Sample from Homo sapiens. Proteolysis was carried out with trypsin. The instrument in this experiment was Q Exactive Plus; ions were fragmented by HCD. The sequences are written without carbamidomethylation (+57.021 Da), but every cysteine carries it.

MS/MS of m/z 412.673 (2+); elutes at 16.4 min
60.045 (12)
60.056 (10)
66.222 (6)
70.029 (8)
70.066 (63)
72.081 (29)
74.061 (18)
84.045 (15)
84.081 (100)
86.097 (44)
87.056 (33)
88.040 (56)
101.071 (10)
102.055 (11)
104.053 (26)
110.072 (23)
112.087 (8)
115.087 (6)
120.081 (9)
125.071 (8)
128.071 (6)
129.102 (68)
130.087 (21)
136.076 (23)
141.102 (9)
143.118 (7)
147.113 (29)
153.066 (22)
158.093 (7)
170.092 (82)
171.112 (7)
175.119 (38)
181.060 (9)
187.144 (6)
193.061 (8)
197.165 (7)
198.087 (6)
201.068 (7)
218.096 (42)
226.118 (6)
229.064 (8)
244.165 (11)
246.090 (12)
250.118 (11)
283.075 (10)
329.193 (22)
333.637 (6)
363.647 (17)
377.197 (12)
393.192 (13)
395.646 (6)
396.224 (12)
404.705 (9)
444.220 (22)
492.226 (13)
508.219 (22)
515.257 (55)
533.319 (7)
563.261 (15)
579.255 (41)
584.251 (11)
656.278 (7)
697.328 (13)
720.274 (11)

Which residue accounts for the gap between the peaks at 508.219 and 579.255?
Between the peaks lies a gap of 71.036, matching alanine (A), for which the residue mass is 71.037.

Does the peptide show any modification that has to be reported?
Yes, as follows: oxidation on M6.

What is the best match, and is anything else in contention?
NMADAM[Oxidation]R
Estimated confidence: confident, 99%

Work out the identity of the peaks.
y1+ 175.119
y3+ 393.192
y4+ 508.219
y5+ 579.255
b2+ 246.090
y1-NH3+ 158.093
y3-CH4SO+ 329.193
y4-CH4SO+ 444.220
y5-CH4SO+ 515.257
b2-NH3+ 229.064
a1+ 87.056
a2+ 218.096
imm(D) 88.040
imm(M) 104.053
imm(R-NH3) 112.087

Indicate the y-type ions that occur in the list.
y1, y3, y4 and y5.

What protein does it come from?
ATP-citrate synthase (ACLY, P53396), residues 555 to 561.

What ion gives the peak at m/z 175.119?
That peak, m/z 175.119, is y1+: the last residue (R), charge 1+.

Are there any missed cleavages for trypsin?
No site was missed.